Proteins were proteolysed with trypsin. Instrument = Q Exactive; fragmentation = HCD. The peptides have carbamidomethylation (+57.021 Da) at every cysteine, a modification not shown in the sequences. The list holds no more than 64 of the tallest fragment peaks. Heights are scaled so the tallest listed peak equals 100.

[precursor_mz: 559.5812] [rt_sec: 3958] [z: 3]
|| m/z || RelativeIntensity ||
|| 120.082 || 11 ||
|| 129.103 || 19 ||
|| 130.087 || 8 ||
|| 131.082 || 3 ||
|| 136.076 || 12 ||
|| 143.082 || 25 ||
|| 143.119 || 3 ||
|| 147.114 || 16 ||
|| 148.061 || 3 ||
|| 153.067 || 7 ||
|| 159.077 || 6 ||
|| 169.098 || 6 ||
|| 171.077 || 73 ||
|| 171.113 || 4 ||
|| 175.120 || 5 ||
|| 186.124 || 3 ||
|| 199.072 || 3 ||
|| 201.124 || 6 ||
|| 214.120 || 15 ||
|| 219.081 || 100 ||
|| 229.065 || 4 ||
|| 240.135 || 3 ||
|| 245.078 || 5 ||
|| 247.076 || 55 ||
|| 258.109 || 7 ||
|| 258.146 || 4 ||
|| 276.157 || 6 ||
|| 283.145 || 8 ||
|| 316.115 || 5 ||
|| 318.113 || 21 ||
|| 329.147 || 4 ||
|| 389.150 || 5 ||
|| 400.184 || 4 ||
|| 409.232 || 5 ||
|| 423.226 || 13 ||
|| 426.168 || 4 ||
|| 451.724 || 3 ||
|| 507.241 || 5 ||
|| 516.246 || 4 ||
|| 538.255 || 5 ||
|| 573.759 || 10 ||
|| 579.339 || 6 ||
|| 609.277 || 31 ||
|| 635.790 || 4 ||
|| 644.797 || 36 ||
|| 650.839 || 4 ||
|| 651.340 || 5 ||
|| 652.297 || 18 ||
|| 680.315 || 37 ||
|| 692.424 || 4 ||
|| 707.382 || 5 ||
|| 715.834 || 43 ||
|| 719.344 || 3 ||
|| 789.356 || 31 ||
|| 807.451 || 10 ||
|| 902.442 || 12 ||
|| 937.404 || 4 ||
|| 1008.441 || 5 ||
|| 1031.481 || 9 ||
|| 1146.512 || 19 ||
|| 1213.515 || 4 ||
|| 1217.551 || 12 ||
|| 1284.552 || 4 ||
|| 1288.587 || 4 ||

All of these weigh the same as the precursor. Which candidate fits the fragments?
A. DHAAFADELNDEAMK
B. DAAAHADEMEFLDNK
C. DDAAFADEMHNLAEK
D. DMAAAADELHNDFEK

(D)

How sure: confident, 99%
Matched peaks: imm(F) 120.082, y1-H2O 129.103, y1-NH3 130.087, int. AA 143.082, y1 147.114, int. AAA 214.120, a2 219.081, b2-H2O 229.065, int. DE 245.078, b2 247.076, int. AAD 258.109, y2-H2O 258.146, y2 276.157, int. ADE 316.115, b3 318.113, int. AAAD 329.147, b4 389.150, y3 423.226, y7++ 451.724, y8-H2O++ 507.241, y8++ 516.246, y4 538.255, y9++ 573.759, y10++ 609.277, y11-H2O++ 635.790, y11++ 644.797, y5 652.297, y12++ 680.315, y13++ 715.834, y6 789.356, y7 902.442, y8 1031.481, y9 1146.512, y10 1217.551, y11 1288.587